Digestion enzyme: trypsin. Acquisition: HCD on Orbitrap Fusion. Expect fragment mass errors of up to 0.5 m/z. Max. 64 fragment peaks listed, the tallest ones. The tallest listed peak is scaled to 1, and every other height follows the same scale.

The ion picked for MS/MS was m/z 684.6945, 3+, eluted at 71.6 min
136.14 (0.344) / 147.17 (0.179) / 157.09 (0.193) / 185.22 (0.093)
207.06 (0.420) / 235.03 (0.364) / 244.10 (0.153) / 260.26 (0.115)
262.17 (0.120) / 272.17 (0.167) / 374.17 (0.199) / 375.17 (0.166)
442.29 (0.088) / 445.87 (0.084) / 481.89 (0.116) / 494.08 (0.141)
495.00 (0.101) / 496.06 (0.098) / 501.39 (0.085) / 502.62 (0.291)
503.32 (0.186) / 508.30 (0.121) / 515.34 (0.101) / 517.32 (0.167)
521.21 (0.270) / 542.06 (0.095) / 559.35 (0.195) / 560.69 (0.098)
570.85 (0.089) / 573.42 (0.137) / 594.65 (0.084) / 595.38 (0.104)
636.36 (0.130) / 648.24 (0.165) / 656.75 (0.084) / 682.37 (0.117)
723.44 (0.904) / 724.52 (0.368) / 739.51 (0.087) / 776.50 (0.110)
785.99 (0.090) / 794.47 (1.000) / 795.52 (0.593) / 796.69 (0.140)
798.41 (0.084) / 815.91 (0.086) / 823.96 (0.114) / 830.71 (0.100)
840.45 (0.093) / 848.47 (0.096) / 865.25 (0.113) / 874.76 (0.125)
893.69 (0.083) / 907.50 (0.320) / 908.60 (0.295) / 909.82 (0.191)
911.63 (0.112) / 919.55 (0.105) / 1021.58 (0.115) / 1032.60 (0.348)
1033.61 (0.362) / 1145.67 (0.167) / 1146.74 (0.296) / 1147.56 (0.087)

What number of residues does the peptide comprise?
The peptide is 19 residues long.

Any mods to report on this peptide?
No reportable modification.

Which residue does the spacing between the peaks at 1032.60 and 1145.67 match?
The distance between the peaks is 113.07, which fits the residue mass of leucine or isoleucine (L/I), 113.08.

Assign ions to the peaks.
147.17 [y1 +K], 260.26 [y2 +I], 374.17 [y3 +N], 636.36 [y5 +DF], 723.44 [y6 +S], 794.47 [y7 +A], 907.50 [y8 +L], 235.03 [b2 +AY], 919.55 [b9], 1032.60 [b10 +L], 1145.67 [b11 +L], 573.42 [b11++], 503.32 [y4-H2O], 207.06 [a2], 136.14 [Y immonium], 724.52 [y6 13C], 795.52 [y7 13C]

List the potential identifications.
AYATGPDKDLLLASDFNIK
Confidence in the match: 0.99